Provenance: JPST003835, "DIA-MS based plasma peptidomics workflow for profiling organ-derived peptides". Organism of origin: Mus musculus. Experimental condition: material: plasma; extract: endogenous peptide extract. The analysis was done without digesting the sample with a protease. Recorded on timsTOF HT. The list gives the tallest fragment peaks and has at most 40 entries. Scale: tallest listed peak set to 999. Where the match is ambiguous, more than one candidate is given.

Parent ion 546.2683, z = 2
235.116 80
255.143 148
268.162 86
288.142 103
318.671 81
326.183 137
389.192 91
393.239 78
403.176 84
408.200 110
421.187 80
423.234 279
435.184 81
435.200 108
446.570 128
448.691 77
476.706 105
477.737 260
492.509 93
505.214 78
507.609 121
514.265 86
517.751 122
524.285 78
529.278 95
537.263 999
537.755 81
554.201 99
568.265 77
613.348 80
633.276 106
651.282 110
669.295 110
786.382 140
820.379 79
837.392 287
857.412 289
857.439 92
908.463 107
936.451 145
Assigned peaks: y2+ (255.143), y3+ (326.183), y4+ (423.234), y5+ (524.285), y7+ (786.382), y8+ (857.412), y9++ (477.737), b2+ (235.116), b4+ (421.187), b6+ (669.295), b8+ (837.392), b9+ (936.451), b3-H2O+ (288.142), b4-H2O+ (403.176), b6-H2O+ (651.282), a9+ (908.463), precursor-H2O++ (537.263), precursor-NH3++ (537.755), int PAV (268.162), int ADFT (435.184)
Proposed sequence: HPADFTPAVH
Confidence: 99%
PTMs: none | Chemical formula: C50H70N14O14 | Precursor mass error: +2.2 ppm | Share of listed intensity explained: 66% | Bonds covered: 9 of 9 | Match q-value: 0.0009 | Measured neutral mass: 1090.522 Da | Residues the ladder does not order: none